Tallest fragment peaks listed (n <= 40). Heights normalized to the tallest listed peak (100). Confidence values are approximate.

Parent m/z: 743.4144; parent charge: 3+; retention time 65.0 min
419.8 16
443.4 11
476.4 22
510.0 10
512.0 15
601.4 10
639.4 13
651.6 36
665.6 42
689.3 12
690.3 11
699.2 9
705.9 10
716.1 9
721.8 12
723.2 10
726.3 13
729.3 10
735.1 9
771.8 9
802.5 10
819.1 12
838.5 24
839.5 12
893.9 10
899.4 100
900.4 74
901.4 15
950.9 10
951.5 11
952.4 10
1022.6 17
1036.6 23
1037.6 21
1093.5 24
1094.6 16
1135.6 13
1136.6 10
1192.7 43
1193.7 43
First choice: (+229.16)-VNPLGGAIALGHPLGC(+125.05)TGAR
Posterior probability: 99%
Modified residues: a TMT 6/10/11-plex tag on the N-terminus and N-ethylmaleimide on C16; Chemical formula: C95[13C]4H163N28[15N]O27S; Calculated mass: 2227.2098 Da; Precursor mass error: +5.2 ppm; Matched intensity: 59%; Bond coverage: 10 of 19; Order taken from the database: P3-A7, G15-R20
Peak labels: 639.4 -> y12 2+; 665.6 -> b12 2+; 689.3 -> y6; 802.5 -> y7; 838.5 -> b7; 839.5 -> b7 13C; 893.9 -> y18 2+; 899.4 -> y8; 900.4 -> y8 13C; 950.9 -> y19 2+; 951.5 -> b8; 1022.6 -> b9; 1036.6 -> y9; 1093.5 -> y10; 1094.6 -> y10 13C; 1135.6 -> b10; 1136.6 -> b10 13C; 1192.7 -> b11

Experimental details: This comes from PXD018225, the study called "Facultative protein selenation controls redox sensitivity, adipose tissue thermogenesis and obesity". Biological source: Mus musculus. Protease for the digest: trypsin. Which instrument and fragmentation? LTQ Orbitrap Velos and CID. Low-resolution MS/MS; allow 0.5 m/z on fragment masses.